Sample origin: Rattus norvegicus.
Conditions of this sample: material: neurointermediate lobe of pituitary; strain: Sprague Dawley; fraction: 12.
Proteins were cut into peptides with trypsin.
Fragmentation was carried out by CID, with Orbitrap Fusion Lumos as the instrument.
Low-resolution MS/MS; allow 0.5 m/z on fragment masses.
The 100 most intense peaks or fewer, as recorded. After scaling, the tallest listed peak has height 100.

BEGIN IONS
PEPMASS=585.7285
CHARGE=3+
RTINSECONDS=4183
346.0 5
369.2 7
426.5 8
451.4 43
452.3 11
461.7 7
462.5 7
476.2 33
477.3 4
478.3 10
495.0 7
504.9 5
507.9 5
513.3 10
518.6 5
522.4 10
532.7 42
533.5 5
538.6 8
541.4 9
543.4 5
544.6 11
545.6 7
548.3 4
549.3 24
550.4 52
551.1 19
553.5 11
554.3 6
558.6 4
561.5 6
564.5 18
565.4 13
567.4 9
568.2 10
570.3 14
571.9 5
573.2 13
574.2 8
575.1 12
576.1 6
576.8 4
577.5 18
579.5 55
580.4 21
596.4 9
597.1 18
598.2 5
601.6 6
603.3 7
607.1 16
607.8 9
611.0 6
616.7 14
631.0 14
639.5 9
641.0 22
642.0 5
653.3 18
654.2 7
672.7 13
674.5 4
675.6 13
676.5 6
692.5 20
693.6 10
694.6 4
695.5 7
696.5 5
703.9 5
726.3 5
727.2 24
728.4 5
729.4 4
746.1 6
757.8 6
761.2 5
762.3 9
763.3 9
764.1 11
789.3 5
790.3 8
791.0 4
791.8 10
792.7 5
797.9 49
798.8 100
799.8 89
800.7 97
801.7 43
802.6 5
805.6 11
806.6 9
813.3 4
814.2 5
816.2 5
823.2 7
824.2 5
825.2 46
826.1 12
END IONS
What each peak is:
451.4 y1
564.5 y2
692.5 y3
805.6 y4
476.2 b3++
532.7 b4++
596.4 b5++
653.3 b6++
452.3 y1 isotope
693.6 y3 isotope
Sequence: [+304.2071]-K[+304.2071]NVLQLK[+304.2071], 95%
Elemental formula: C62[13C]21H146N14[15N]6O19
Calculated monoisotopic mass: 1754.1600 Da
Precursor error: +2.1 ppm
Explained intensity: 15%
Cleavages seen: 4 of 6
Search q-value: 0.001